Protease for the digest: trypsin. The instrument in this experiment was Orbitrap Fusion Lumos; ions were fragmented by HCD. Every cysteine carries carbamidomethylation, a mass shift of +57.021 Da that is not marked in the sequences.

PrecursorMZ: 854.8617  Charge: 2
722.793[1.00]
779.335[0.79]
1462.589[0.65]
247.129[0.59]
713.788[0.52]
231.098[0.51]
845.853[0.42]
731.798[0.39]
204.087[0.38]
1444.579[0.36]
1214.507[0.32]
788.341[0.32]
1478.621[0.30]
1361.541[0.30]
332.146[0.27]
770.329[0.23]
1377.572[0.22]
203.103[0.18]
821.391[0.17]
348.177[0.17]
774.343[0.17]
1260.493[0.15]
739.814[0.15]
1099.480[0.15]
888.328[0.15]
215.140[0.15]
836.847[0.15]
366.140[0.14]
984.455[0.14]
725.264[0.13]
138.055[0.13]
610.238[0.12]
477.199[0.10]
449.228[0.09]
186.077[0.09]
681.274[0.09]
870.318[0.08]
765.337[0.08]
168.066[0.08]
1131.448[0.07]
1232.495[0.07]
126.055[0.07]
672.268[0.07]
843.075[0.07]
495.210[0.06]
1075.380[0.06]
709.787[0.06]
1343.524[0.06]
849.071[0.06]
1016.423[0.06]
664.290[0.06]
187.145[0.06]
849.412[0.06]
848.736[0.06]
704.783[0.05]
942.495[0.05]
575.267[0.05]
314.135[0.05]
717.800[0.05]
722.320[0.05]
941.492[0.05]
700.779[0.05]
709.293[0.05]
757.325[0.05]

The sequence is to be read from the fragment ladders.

With m/z 854.8617 and charge 2+, the precursor has a neutral mass of 1707.709 Da.

Starting from water plus a proton (19.018), the y series reads from the C-terminus:
y2 247.129: +228.111 = a gap consistent with D + L/I, or E + V, or M + P
y3 348.177: +101.048 = T
y4 449.228: +101.051 = T
y? 821.391: +372.163 = possibly W + W
y? 984.455: +163.064 = Y
y? 1099.480: +115.025 = D
y? 1214.507: +115.027 = D
y? 1377.572: +163.065 = Y
y? 1478.621: +101.049 = T
Interval from the last y ion to the full peptide (MH+): 230.10 = a gap consistent with E + T, or M + V

In the b series, reading runs from the N-terminus and begins at a proton (1.007):
b2 231.098: +230.091 = a gap consistent with E + T, or M + V
b3 332.146: +101.048 = T
b4 495.210: +163.064 = Y
b5 610.238: +115.028 = D
b6 725.264: +115.026 = D
b7 888.328: +163.064 = Y
b8 1016.423: +128.095 = K
b9 1131.448: +115.025 = D
b10 1260.493: +129.045 = E
b11 1361.541: +101.048 = T
b12 1462.589: +101.048 = T
Remainder from the last b ion to MH+ minus water: 228.12 = a gap consistent with D + L/I, or E + V

Together the steps give [gap 230.091]TYDDYKDETT[gap 228.111], with each open stretch written as its mass.

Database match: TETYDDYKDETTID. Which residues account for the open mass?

The gap of 230.091 is TE, calculated 230.090.
The gap of 228.111 is ID, calculated 228.111.
Calculated mass 1707.700 Da; observed 1707.709 Da.

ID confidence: confident
What each peak is: 187.145 -> internal-TI-CO, 203.103 -> a2, 215.140 -> internal-TI, 231.098 -> b2, 247.129 -> y2, 314.135 -> b3-H2O, 332.146 -> b3, 348.177 -> y3, 449.228 -> y4, 477.199 -> b4-H2O, 495.210 -> b4, 610.238 -> b5, 672.268 -> b11-H2O++, 681.274 -> b11++, 722.793 -> b12-H2O++, 725.264 -> b6, 731.798 -> b12++, 739.814 -> y12++, 779.335 -> b13-H2O++, 788.341 -> b13++, 821.391 -> y7, 845.853 -> precursor-H2O++, 870.318 -> b7-H2O, 888.328 -> b7, 984.455 -> y8, 1016.423 -> b8, 1099.480 -> y9, 1131.448 -> b9, 1214.507 -> y10, 1232.495 -> a10, 1260.493 -> b10, 1343.524 -> b11-H2O, 1361.541 -> b11, 1377.572 -> y11, 1444.579 -> b12-H2O, 1462.589 -> b12, 1478.621 -> y12